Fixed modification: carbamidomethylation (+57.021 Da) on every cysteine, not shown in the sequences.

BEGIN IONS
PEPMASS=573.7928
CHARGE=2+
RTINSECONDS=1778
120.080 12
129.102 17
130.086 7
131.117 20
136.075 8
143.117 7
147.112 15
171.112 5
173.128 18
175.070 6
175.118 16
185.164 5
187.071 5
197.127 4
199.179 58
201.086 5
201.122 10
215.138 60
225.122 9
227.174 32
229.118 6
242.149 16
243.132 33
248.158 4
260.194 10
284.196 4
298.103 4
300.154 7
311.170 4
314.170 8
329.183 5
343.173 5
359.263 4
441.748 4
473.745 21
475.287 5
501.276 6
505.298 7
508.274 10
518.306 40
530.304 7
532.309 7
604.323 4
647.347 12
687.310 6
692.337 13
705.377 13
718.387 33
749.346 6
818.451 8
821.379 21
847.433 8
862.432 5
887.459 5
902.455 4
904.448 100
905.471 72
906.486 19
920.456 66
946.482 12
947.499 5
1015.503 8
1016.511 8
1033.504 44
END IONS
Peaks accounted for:
| m/z | ion |
|---|---|
| 175.118 | y1 +R |
| 518.306 | y4 +PFV |
| 647.347 | y5 +E |
| 718.387 | y6 +A |
| 847.433 | y7 +E |
| 904.448 | y8 +G |
| 243.132 | b2 +IE |
| 300.154 | b3 +G |
| 501.276 | y4-NH3 |
| 225.122 | b2-H2O |
| 215.138 | a2 |
| 120.080 | imm F |
Proposed sequence: IEGEAEPFVR (prob. 99%)
Mods: none | Precursor error: -0.6 ppm | Explained intensity: 33% | Species: Caenorhabditis elegans | Residues the ladder does not order: I1-E2, P7-V9

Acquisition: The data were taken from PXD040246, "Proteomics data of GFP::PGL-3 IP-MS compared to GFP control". This one is from Caenorhabditis elegans. Sample conditions: material: embryos; treatment: heat stress (26 °C); extract: GFP-Trap immunoprecipitation. Peptides were generated by digestion with trypsin. Tandem mass spectra were obtained on Orbitrap Exploris 480 by means of HCD fragmentation.